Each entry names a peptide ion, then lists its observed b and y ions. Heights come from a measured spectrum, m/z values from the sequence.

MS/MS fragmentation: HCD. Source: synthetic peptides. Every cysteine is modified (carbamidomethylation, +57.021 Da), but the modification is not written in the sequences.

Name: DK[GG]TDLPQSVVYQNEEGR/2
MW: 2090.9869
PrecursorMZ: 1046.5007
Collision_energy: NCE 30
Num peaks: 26
175.119 2 y1
232.140 7 y2
358.172 16 b2
361.183 5 y3
459.220 12 b3
490.226 5 y4
574.247 13 b4
604.269 12 y5
687.331 35 b5
703.339 8 y12^2
732.327 14 y6
759.881 2 y13^2
784.384 2 b6
895.390 39 y7
912.442 4 b7
994.459 32 y8
999.474 2 b8
1093.527 10 y9
1098.543 5 b9
1180.559 18 y10
1197.611 5 b10
1308.618 6 y11
1405.671 100 y12
1518.755 8 y13
1633.782 6 y14
1734.829 6 y15

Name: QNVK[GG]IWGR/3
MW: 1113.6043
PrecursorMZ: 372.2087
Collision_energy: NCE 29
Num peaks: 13
175.119 18 y1
209.614 1 y3^2
232.140 36 y2
243.109 6 b2
266.156 1 y4^2
292.661 1 b4^2
342.177 5 b3
387.224 1 y5^2
418.220 100 y3
436.759 1 y6^2
531.304 49 y4
584.315 1 b4
773.442 3 y5

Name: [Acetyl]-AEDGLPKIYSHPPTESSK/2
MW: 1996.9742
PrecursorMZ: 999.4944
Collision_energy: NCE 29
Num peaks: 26
147.113 6 y1
234.145 3 y2
243.098 6 b2
321.177 6 y3
358.124 18 b3
415.146 68 b4
450.219 4 y4
528.230 10 b5
627.312 6 b11^2
648.320 10 y6
687.357 3 y12^2
735.883 64 y13^2
745.373 100 y7
792.425 5 y14^2
820.936 29 y15^2
839.410 6 b15^2
866.462 10 b8
878.449 10 y16^2
882.432 9 y8
926.442 5 b17^2
969.464 10 y9
1132.527 20 y10
1245.611 9 y11
1253.616 26 b11
1373.706 4 y12
1470.759 35 y13

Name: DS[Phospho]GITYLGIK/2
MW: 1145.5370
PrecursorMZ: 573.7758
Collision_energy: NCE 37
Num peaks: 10
147.113 33 y1
260.197 13 y2
283.033 3 b2
317.218 43 y3
347.710 1 y6^2
430.302 34 y4
593.366 28 y5
694.413 100 y6
807.497 10 y7
864.519 5 y8

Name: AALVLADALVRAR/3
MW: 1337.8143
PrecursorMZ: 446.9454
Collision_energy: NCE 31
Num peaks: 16
143.081 8 b2
175.119 3 y1
246.156 1 y2
256.166 15 b3
343.227 29 y6^2
355.234 3 b4
400.741 6 y7^2
436.259 25 y8^2
492.801 100 y9^2
501.326 1 y4
542.335 68 y10^2
598.877 36 y11^2
634.396 6 y12^2
685.447 2 y6
800.474 1 y7
871.511 2 y8

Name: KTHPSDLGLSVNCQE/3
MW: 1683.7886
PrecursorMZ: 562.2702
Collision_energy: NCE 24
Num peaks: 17
148.060 100 y1
276.119 16 y2
367.209 8 b3
390.206 8 b7^2
418.717 20 b8^2
436.150 12 y3
475.259 48 b9^2
518.775 52 b10^2
550.193 8 y4
568.309 28 b11^2
625.330 76 b12^2
705.346 48 b13^2
736.293 8 y6
769.375 64 b14^2
779.405 12 b7
836.426 8 b8
949.510 8 b9

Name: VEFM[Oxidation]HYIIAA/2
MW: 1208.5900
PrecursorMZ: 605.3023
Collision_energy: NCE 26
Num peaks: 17
161.092 50 y2
229.118 15 b2
274.176 10 y3
376.187 2 b3
412.176 9 b6^2
468.718 23 b7^2
523.222 1 b4
525.260 10 b8^2
560.778 2 b9^2
660.281 6 b5
687.382 1 y6
823.344 33 b6
936.428 100 b7
981.486 5 y8
1049.512 56 b8
1110.529 2 y9
1120.550 6 b9

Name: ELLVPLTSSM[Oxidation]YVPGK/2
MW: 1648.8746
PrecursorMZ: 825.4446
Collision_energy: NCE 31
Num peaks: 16
147.113 3 y1
204.134 5 y2
243.134 100 b2
301.187 52 y3
356.218 79 b3
400.255 4 y4
455.286 7 b4
563.319 2 y5
598.305 11 y11^2
647.839 2 y12^2
710.354 1 y6
884.418 4 y8
985.466 8 y9
1098.550 3 y10
1195.603 49 y11
1294.671 3 y12

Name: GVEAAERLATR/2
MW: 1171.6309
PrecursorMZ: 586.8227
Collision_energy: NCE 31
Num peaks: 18
157.097 35 b2
175.119 99 y1
276.167 12 y2
286.140 26 b3
308.698 45 y5^2
347.204 13 y3
357.177 21 b4
408.738 6 y7^2
444.257 100 y8^2
460.288 18 y4
508.778 11 y9^2
558.312 8 y10^2
616.389 7 y5
713.358 19 b7
826.442 11 b8
897.479 10 b9
998.527 31 b10
1016.548 13 y9

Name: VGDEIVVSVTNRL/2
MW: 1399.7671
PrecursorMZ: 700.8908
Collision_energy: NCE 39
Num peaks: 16
157.097 11 b2
272.124 57 b3
288.203 5 y2
401.167 45 b4
402.246 8 y3
503.294 18 y4
514.251 16 b5
602.362 16 y5
613.319 4 b6
689.394 76 y6
788.462 93 y7
887.531 100 y8
1000.615 22 y9
1129.658 6 y10
1244.684 3 y11
1301.706 7 y12